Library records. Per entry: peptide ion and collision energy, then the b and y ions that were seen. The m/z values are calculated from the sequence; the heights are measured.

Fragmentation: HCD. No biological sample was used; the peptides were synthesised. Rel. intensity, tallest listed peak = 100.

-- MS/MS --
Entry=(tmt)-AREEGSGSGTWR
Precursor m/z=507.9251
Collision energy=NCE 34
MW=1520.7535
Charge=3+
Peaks
175.119 | 54 (y1); 229.158 | 14 (b2²⁺); 231.627 | 2 (y3²⁺); 260.137 | 2 (y4²⁺); 293.679 | 13 (b3²⁺); 301.207 | 3 (b1);
303.653 | 3 (y5²⁺); 358.200 | 42 (b4²⁺); 361.198 | 8 (y2); 386.711 | 10 (b5²⁺); 430.227 | 6 (b6²⁺); 458.738 | 6 (b7²⁺);
462.246 | 5 (y3); 519.267 | 26 (y4); 530.765 | 29 (b9²⁺); 581.289 | 100 (b10²⁺); 606.299 | 18 (y5); 663.321 | 28 (y6);
674.328 | 34 (b11²⁺); 750.353 | 13 (y7); 807.374 | 29 (y8); 936.417 | 6 (y9); 1065.460 | 3 (y10); 1161.570 | 4 (b10)

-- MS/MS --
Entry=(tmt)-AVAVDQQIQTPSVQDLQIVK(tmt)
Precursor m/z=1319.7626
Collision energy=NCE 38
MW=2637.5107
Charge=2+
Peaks
301.207 | 47 (b1); 376.276 | 88 (y1); 400.276 | 61 (b2); 471.313 | 89 (b3); 475.344 | 48 (y2); 570.381 | 46 (b4);
588.428 | 34 (y3); 685.408 | 100 (b5); 716.487 | 21 (y4); 813.467 | 34 (b6); 829.571 | 35 (y5); 913.533 | 15 (y14²⁺);
941.525 | 69 (b7); 944.598 | 13 (y6); 1054.609 | 35 (b8); 1072.656 | 14 (y7); 1182.668 | 26 (b9); 1283.716 | 12 (b10);
1355.810 | 30 (y10); 1456.857 | 4 (y11)

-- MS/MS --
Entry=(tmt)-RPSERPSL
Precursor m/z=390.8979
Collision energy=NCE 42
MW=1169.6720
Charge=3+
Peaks
132.102 | 40 (y1); 193.639 | 60 (b1²⁺); 219.134 | 22 (y2); 285.682 | 29 (b3²⁺); 316.187 | 51 (y3); 350.203 | 100 (b4²⁺);
386.271 | 20 (b1); 393.211 | 7 (y7²⁺); 472.288 | 20 (y4); 476.780 | 7 (b6²⁺); 601.330 | 29 (y5); 688.362 | 51 (y6);
699.399 | 47 (b4); 785.415 | 64 (y7)

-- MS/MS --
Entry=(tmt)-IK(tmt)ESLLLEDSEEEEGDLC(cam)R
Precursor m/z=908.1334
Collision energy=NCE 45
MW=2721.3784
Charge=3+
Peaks
175.119 | 41 (y1); 335.150 | 12 (y2); 343.254 | 20 (b1); 350.760 | 9 (b2²⁺); 415.281 | 56 (b3²⁺); 448.234 | 74 (y3);
458.797 | 100 (b4²⁺); 515.339 | 55 (b5²⁺); 563.261 | 4 (y4); 571.881 | 33 (b6²⁺); 620.282 | 23 (y5); 628.423 | 10 (b7²⁺);
692.944 | 5 (b8²⁺); 700.512 | 8 (b2); 749.325 | 15 (y6); 750.458 | 11 (b9²⁺); 793.974 | 3 (b10²⁺); 829.555 | 15 (b3);
858.495 | 2 (b11²⁺); 878.367 | 12 (y7); 916.587 | 18 (b4); 1007.410 | 9 (y8); 1029.671 | 13 (b5); 1136.452 | 3 (y9);
1142.755 | 6 (b6); 1223.484 | 17 (y10); 1338.511 | 4 (y11); 1467.554 | 2 (y12); 1580.638 | 2 (y13)

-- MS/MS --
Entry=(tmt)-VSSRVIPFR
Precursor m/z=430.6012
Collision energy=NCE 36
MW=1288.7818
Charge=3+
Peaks
175.119 | 84 (y1); 210.124 | 12 (y3²⁺); 322.187 | 9 (y2); 329.239 | 18 (b1); 330.206 | 61 (b4²⁺); 379.740 | 36 (b5²⁺);
394.250 | 3 (y6²⁺); 416.271 | 20 (b2); 419.240 | 100 (y3); 436.282 | 71 (b6²⁺); 437.767 | 4 (y7²⁺); 481.283 | 15 (y8²⁺);
484.808 | 14 (b7²⁺); 503.303 | 13 (b3); 532.324 | 33 (y4); 558.342 | 21 (b8²⁺); 631.393 | 32 (y5); 758.472 | 1 (b5);
871.556 | 1 (b6); 961.558 | 3 (y8)

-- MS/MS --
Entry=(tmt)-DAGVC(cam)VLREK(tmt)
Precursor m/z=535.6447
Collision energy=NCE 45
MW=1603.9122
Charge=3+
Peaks
253.163 | 9 (y2²⁺); 345.197 | 67 (b1); 376.276 | 87 (y1); 416.234 | 19 (b2); 437.290 | 5 (y5²⁺); 473.256 | 100 (b3);
505.318 | 64 (y2); 517.305 | 6 (y6²⁺); 550.808 | 12 (b8²⁺); 572.324 | 93 (b4); 595.350 | 7 (y8²⁺); 630.868 | 75 (y9²⁺);
732.355 | 66 (b5); 831.423 | 18 (b6); 944.507 | 6 (b7); 1033.603 | 9 (y6)

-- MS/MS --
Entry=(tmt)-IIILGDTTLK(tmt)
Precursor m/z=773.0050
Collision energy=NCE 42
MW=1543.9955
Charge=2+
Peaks
343.254 | 100 (b1); 376.276 | 42 (y1); 456.338 | 78 (b2); 489.360 | 16 (y2); 569.422 | 35 (b3); 590.407 | 9 (y3);
682.506 | 9 (b4); 691.455 | 17 (y4); 739.528 | 3 (b5); 806.482 | 3 (y5); 854.555 | 9 (b6); 863.504 | 12 (y6);
955.603 | 2 (b7); 976.588 | 10 (y7); 1056.650 | 2 (b8); 1089.672 | 5 (y8); 1202.756 | 4 (y9)

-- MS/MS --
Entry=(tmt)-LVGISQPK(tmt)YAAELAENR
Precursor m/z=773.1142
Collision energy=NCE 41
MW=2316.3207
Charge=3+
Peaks
175.119 | 42 (y1); 289.162 | 69 (y2); 343.254 | 100 (b1); 418.204 | 6 (y3); 442.323 | 39 (b2); 489.242 | 10 (y4);
499.344 | 58 (b3); 602.326 | 24 (y5); 612.428 | 31 (b4); 641.418 | 14 (b8²⁺); 697.385 | 2 (y10²⁺); 699.460 | 18 (b5);
722.950 | 10 (b9²⁺); 731.368 | 6 (y6); 745.912 | 24 (y11²⁺); 758.469 | 9 (b10²⁺); 793.987 | 9 (b11²⁺); 802.405 | 10 (y7);
809.941 | 2 (y12²⁺); 827.519 | 16 (b6); 853.457 | 4 (y13²⁺); 858.508 | 18 (b12²⁺); 873.442 | 13 (y8); 915.050 | 5 (b13²⁺);
938.510 | 6 (y15²⁺); 950.569 | 2 (b14²⁺); 988.044 | 5 (y16²⁺); 1036.506 | 13 (y9); 1072.112 | 3 (b16²⁺); 1393.764 | 2 (y10);
1490.816 | 7 (y11)

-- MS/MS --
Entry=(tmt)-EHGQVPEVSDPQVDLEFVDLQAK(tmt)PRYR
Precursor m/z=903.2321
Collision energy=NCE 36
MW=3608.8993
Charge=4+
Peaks
175.119 | 6 (y1); 248.639 | 4 (b2²⁺); 277.150 | 4 (b3²⁺); 338.182 | 2 (y2); 341.180 | 60 (b4²⁺); 359.213 | 7 (b1);
390.714 | 22 (b5²⁺); 420.929 | 3 (y8³⁺); 439.240 | 2 (b6²⁺); 496.272 | 11 (b2); 503.761 | 13 (b7²⁺); 553.293 | 21 (b3);
591.336 | 4 (y4); 622.026 | 2 (y13³⁺); 630.891 | 30 (y8²⁺); 654.325 | 6 (b10²⁺); 681.352 | 59 (b4); 688.404 | 2 (y9²⁺);
736.078 | 1 (y16³⁺); 737.938 | 2 (y10²⁺); 768.428 | 18 (y17³⁺); 780.420 | 67 (b5); 811.472 | 12 (y11²⁺); 875.994 | 8 (y12²⁺);
877.473 | 1 (b6); 932.536 | 34 (y13²⁺); 944.169 | 2 (y22³⁺); 990.049 | 24 (y14²⁺); 1006.516 | 8 (b7); 1019.631 | 2 (y6);
1039.583 | 21 (y15²⁺); 1103.613 | 9 (y16²⁺); 1105.584 | 4 (b8); 1152.139 | 100 (y17²⁺); 1192.616 | 2 (b9); 1209.653 | 6 (y18²⁺);
1253.169 | 12 (y19²⁺); 1260.774 | 13 (y8); 1302.703 | 5 (y20²⁺); 1307.643 | 12 (b10); 1367.224 | 2 (y21²⁺); 1375.801 | 1 (y9);
1415.750 | 9 (y22²⁺)

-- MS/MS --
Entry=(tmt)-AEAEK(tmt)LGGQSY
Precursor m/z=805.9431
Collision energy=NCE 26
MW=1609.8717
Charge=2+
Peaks
182.081 | 1 (y1); 269.113 | 3 (y2); 301.207 | 19 (b1); 397.172 | 2 (y3); 430.250 | 29 (b2); 494.297 | 22 (b5²⁺);
501.287 | 10 (b3); 511.215 | 2 (y5); 550.839 | 45 (b6²⁺); 579.350 | 27 (b7²⁺); 607.861 | 18 (b8²⁺); 624.299 | 4 (y6);
630.330 | 21 (b4); 671.890 | 100 (b9²⁺); 715.406 | 80 (b10²⁺); 981.557 | 12 (y7); 1100.672 | 4 (b6); 1110.599 | 5 (y8);
1157.693 | 2 (b7); 1181.636 | 14 (y9); 1310.679 | 10 (y10)

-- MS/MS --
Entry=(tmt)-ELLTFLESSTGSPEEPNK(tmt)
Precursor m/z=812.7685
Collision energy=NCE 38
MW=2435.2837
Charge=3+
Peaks
294.189 | 8 (y3²⁺); 359.213 | 8 (b1); 376.276 | 17 (y1); 471.758 | 11 (y6²⁺); 472.297 | 11 (b2); 490.319 | 10 (y2);
585.381 | 22 (b3); 587.371 | 100 (y3); 686.429 | 34 (b4); 716.414 | 15 (y4); 833.497 | 50 (b5); 845.457 | 7 (y5);
942.509 | 34 (y6); 946.581 | 23 (b6); 1029.541 | 4 (y7); 1075.624 | 16 (b7); 1086.563 | 6 (y8); 1162.656 | 6 (b8);
1187.611 | 2 (y9); 1249.688 | 1 (b9); 1494.789 | 1 (b12)